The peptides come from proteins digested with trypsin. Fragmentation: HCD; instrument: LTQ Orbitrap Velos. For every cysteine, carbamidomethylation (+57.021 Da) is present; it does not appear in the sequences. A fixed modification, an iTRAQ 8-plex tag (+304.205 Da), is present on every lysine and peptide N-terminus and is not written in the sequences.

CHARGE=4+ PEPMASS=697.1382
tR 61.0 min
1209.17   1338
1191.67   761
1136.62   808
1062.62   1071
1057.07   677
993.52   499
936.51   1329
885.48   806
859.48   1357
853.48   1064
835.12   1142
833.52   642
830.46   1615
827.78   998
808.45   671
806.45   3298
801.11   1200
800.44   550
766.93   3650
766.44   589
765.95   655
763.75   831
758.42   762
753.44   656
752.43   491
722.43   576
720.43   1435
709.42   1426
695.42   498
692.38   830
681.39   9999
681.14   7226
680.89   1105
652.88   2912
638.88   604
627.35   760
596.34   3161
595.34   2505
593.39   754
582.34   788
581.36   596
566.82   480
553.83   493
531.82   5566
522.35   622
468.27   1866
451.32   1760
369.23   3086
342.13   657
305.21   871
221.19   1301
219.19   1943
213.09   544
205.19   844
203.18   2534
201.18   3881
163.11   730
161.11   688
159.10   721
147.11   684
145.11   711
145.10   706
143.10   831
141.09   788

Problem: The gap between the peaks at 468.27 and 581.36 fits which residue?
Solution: gap=113.09; residue=leucine or isoleucine (L/I); residue mass=113.08

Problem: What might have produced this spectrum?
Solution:
* YLRIPDEIIDM(+15.99)VREEAAK, 99%

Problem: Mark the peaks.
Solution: y1 = 451.32; y2 = 522.35; y3 = 593.39; y4 = 722.43; y7^2 = 553.83; y8^2 = 627.35; b1 = 468.27; b2 = 581.36; b3^2 = 369.23; b6 = 1062.62; b6^2 = 531.82; b7 = 1191.67; b7^2 = 596.34; b8^2 = 652.88; b9^2 = 709.42; b10^2 = 766.93; y8-CH4SO^2 = 595.34; b3-NH3 = 720.43; b4-NH3 = 833.52; b10-NH3^2 = 758.42; p-CH4SO^4 = 681.14; PDE internal = 342.13; tag ion = 305.21; p-CH4SO^4 iso1 = 681.39

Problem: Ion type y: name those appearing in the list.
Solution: y1, y2, y3, y4, y7 and y8.